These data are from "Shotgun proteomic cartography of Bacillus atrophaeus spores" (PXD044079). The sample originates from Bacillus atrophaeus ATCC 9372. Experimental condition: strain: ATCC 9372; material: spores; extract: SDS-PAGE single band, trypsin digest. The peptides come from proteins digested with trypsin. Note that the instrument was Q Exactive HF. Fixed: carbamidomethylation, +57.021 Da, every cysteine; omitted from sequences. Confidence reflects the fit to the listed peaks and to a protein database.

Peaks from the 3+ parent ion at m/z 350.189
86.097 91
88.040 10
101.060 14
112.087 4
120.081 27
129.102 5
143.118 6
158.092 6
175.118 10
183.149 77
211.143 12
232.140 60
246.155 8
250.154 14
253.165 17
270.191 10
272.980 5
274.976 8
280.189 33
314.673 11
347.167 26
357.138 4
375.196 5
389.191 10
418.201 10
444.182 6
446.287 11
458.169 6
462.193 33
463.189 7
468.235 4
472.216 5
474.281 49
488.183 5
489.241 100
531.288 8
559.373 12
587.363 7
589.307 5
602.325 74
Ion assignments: 86.10 = Imm-L/I, 88.04 = Imm-D, 112.09 = Imm-R-NH3, 120.08 = Imm-F, 158.09 = y1-NH3, 175.12 = y1, 232.14 = y2, 253.17 = b2-NH3, 270.19 = b2, 347.17 = y3, 444.18 = y4-H2O, 446.29 = a4, 462.19 = y4, 468.24 = y8 2+, 474.28 = b4, 559.37 = a5, 587.36 = b5
Proposed sequence: LRFGLDDGR
ID confidence: firm
Modified residues: none
Elemental formula: C45H73N15O14
Calculated mass: 1047.5461 Da
Intensity explained: 47%
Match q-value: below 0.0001
From protein: RNA polymerase sigma factor SigA (sigA, A0ABM5LZD1)
Protein positions: 322-330
Residues the ladder does not order: F3-G4